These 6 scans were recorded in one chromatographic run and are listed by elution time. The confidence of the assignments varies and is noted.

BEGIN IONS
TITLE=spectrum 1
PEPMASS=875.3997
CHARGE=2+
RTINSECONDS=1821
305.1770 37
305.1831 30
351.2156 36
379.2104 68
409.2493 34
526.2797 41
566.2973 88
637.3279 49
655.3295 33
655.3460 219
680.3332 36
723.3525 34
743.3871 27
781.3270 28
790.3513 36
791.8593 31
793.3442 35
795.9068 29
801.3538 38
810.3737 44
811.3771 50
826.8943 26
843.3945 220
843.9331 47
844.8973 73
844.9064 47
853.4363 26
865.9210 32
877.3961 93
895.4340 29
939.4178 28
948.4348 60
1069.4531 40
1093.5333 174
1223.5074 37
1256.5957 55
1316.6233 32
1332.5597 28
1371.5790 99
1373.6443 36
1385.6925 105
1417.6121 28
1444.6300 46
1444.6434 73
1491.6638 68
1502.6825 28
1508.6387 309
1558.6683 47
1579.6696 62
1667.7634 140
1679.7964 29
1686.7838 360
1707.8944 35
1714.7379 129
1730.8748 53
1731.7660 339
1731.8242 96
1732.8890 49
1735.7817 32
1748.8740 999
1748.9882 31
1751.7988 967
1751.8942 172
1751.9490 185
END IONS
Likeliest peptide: GLAHFM[Oxidation]EHMNFNGTK
Confidence in the match: 90%
Also possible: none close
Calculated mass: 1748.7763 Da
Backbone bonds with an ion: 9 of 14
Measured neutral mass: 1748.785 Da
Peak identities:
305.18: y3 +GTK
566.30: y5 +FN
680.33: y6 +N
811.38: y7 +M
948.43: y8 +H
1371.58: y11 +FM[Oxidation]E
1508.64: y12 +H
1579.67: y13 +A
790.35: y13++
379.21: b4
526.28: b5 +F
939.42: b8 +M[Oxidation]EH
1444.64: y12-CH4SO
781.33: y13-H2O++
793.34: b14-H2O++
351.22: a4
843.39: precursor-CH4SO++

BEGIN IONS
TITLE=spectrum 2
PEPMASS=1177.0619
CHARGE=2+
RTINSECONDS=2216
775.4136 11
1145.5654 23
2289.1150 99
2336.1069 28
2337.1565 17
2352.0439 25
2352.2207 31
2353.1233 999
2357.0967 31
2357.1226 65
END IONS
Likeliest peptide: INTNLEGEM[Oxidation]LNSM[Oxidation]VHLYQSK
Confidence in the match: 60%
Also possible: anything else (prob. 40%)
Measured neutral mass: 2352.109 Da
Peak identities:
775.41: y6
2353.12: precursor

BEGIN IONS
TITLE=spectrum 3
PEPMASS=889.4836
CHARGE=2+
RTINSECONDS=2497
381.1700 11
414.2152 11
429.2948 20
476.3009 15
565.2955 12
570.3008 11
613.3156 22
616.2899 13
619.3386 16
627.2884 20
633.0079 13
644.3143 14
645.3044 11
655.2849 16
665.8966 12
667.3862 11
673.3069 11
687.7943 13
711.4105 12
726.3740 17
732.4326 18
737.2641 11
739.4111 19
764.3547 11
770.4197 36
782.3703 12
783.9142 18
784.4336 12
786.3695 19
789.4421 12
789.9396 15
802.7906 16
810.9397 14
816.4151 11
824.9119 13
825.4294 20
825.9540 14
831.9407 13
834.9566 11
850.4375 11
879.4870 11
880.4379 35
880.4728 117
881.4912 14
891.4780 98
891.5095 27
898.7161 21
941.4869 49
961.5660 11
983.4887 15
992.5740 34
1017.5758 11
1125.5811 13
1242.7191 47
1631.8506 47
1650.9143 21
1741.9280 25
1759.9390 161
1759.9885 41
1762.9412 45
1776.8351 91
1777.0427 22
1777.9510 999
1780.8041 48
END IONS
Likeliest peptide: EATFSHILFLNTKEK
Confidence in the match: 90%
Also possible: none close
Calculated mass: 1776.9410 Da
Backbone bonds with an ion: 8 of 14
Measured neutral mass: 1776.953 Da
Peak identities:
619.34: y5
732.43: y6 +L
879.49: y7 +F
992.57: y8 +L
1242.72: y10 +HI
789.44: y13++ +TFS
673.31: b6
786.37: b7 +I
1631.85: b14
816.42: b14++
655.28: b6-H2O
880.47: precursor-H2O++
1777.95: precursor
789.94: y13++ isotope

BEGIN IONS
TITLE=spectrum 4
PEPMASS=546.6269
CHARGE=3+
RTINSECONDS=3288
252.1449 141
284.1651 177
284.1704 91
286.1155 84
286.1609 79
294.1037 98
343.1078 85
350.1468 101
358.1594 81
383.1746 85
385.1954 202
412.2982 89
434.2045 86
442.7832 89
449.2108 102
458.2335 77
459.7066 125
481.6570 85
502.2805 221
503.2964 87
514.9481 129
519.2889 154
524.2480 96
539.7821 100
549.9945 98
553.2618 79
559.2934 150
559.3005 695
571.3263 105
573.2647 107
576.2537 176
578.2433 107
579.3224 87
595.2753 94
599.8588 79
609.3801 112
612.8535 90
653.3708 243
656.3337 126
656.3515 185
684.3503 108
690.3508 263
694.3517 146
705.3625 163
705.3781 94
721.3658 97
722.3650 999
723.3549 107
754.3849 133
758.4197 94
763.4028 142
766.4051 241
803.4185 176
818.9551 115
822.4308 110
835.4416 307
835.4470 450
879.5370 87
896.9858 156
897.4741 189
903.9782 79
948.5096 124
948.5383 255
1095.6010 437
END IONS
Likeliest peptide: LTNDVFLLYGAFHK
Confidence in the match: 99%
Also possible: none close
Calculated mass: 1636.8613 Da
Backbone bonds with an ion: 7 of 13
From protein: Type IX secretion system protein PorV domain-containing protein (D1631_08170, A0A3M7LDE2)
Measured neutral mass: 1636.859 Da
Peak identities:
284.17: y2 +HK
502.28: y4 +AF
559.30: y5 +G
722.37: y6 +Y
835.45: y7 +L
948.54: y8 +L
1095.60: y9 +F
690.35: b6
803.42: b7 +L
539.78: y9-NH3++
754.38: y13-NH3++

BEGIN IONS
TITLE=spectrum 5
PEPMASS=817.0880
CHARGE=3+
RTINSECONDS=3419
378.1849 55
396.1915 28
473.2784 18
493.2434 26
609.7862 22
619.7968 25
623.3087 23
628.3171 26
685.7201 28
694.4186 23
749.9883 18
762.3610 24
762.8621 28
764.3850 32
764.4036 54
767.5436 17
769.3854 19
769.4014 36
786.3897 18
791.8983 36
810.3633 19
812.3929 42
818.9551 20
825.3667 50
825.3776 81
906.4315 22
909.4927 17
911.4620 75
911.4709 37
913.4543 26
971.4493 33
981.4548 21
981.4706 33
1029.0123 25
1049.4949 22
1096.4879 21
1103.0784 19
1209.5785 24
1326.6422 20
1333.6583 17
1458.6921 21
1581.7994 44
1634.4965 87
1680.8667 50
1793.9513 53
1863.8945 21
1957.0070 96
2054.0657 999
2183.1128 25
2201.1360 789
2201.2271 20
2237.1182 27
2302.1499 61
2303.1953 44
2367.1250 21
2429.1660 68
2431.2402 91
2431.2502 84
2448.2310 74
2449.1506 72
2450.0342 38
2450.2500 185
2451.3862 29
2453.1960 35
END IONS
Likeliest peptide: FTFPYLVDEGQKIFPQYGATK
Confidence in the match: 90%
Also possible: none close
Calculated mass: 2448.2365 Da
Backbone bonds with an ion: 9 of 20
Measured neutral mass: 2448.242 Da
Peak identities:
764.39: y7
911.46: y8 +F
1581.80: y14
1680.87: y15 +V
1793.95: y16 +L
1957.01: y17 +Y
2054.07: y18 +P
2201.14: y19 +F
2302.15: y20 +T
396.19: b3 +FTF
493.24: b4 +P
769.39: b6 +YL
2183.11: y19-H2O
378.18: b3-H2O
1029.01: b17-NH3++
473.28: PYLV internal

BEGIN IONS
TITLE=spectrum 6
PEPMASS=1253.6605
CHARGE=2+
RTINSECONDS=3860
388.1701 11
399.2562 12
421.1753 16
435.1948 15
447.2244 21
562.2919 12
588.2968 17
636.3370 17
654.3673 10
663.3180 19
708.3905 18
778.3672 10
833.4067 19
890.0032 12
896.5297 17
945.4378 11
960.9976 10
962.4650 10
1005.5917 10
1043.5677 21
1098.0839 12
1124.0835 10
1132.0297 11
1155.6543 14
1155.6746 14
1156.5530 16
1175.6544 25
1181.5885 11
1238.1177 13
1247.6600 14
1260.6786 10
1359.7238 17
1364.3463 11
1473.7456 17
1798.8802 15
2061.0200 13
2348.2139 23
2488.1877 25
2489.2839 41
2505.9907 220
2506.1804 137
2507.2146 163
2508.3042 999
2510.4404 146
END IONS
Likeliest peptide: SAFDKNGIQWVINPLDEFALTK
Confidence in the match: 90%
Also possible: none close
Calculated mass: 2505.2904 Da
Backbone bonds with an ion: 8 of 21
From protein: Electron transfer flavoprotein subunit beta (D1631_11605, A0A3M7TG19)
Measured neutral mass: 2505.306 Da
Peak identities:
708.39: y6
1260.68: y11
1043.57: y18++
2348.21: y20 +FD
421.18: b4
663.32: b6 +KN
833.41: b8 +GI
1359.72: b12
1473.75: b13 +N
1798.88: b16 +PLD

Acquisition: Sampled organism(s): Chryseobacterium nematophagum. Conditions of this sample: material: culture supernatant (secreted proteins); time: overnight culture; extract: TCA precipitation. The digestion used trypsin. Which instrument? timsTOF HT.